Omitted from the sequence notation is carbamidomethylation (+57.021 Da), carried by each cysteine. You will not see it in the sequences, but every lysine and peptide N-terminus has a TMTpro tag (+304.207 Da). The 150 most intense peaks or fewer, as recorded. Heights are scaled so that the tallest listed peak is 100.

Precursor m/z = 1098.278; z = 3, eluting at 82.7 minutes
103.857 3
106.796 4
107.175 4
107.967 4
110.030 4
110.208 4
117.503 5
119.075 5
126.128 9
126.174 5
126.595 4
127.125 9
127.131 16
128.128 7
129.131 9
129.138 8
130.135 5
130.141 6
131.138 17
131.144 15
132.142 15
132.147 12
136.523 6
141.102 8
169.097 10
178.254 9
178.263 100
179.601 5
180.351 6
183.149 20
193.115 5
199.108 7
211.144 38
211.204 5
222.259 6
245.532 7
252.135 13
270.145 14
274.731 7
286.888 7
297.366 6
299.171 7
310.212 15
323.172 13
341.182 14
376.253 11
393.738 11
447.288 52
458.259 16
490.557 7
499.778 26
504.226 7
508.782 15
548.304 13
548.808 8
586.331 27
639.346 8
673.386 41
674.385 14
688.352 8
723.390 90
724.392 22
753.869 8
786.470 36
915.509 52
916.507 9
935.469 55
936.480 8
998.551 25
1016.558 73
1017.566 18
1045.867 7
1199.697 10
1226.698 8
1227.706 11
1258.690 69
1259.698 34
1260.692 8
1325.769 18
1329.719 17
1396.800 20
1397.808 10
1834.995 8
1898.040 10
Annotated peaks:
y6	586.33
y7	723.39
y9	935.47
y12	1258.69
y13	1329.72
b1	376.25
b2	447.29
b4	673.39
b5	786.47
b6	915.51
b7	1016.56
b9	1226.70
b10	1325.77
b11	1396.80
b7-H2O	998.55
int. AP-CO	141.10
int. AP	169.10
int. PL-CO	183.15
int. TP	199.11
int. PL	211.14
int. PAT-H2O	252.14
int. PAT	270.15
int. AVQ	299.17
int. PLV	310.21
int. APAT	341.18
tag reporter	126.13
tag reporter	127.13
tag reporter	127.13
tag reporter	128.13
tag reporter	129.13
tag reporter	129.14
tag reporter	130.14
tag reporter	130.14
tag reporter	131.14
tag reporter	131.14
tag reporter	132.14
tag reporter	132.15
b4 13C	674.39
y7 13C	724.39
b6 13C	916.51
y9 13C	936.48
b7 13C	1017.57
b9 13C	1227.71
y12 13C	1259.70
y12 13C2	1260.69
b11 13C	1397.81
Matches:
* AAPELETPLVAPATAVQAPLLPDHPATAAR, probability 90%
PTMs: only the fixed ones
Elemental formula: C142[13C]7H243N37[15N]2O44
Calculated mass: 3291.8152 Da
Share of listed intensity explained: 72%
Cleavages seen: 14 of 29
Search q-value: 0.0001
Protein match: Proline rich basic protein 1 (Prob1, A0A087WR45)
Residues: 809-838

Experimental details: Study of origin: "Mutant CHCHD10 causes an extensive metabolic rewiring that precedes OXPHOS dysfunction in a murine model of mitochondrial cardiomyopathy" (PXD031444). The biological source of the sample is Mus musculus. Sample conditions: material: heart. For digestion, trypsin was used. Instrument and fragmentation method: Orbitrap Fusion Lumos, HCD.